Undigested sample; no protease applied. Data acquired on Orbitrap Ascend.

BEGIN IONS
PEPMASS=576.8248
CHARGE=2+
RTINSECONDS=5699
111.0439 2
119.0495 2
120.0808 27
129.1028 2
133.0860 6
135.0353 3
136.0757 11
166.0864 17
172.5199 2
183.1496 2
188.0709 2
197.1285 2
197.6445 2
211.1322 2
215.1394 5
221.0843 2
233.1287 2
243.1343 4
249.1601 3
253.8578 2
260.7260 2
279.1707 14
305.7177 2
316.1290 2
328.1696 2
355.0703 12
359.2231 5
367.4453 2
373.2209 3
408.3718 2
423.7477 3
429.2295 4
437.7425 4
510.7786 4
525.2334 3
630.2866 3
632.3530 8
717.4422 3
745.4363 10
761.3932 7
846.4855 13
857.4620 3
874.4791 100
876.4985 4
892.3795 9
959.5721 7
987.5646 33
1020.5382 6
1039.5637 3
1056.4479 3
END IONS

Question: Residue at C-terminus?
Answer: F (phenylalanine).

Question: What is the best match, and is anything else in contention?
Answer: IYRAQLELF (99%)

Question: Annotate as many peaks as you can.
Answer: 120.08 imm(F); 136.08 imm(Y); 166.09 y1; 215.14 int LE-28; 243.13 int LE; 249.16 a2; 279.17 y2; 373.22 b6(2+); 429.23 b7-17(2+); 437.74 b7(2+); 632.35 b5; 717.44 a6; 745.44 b6; 846.49 a7; 874.48 b7; 876.50 y7; 959.57 a8; 987.56 b8; 1039.56 y8

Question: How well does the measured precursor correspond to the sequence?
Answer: Against the calculated m/z of 576.8242, the error is +1.0 ppm.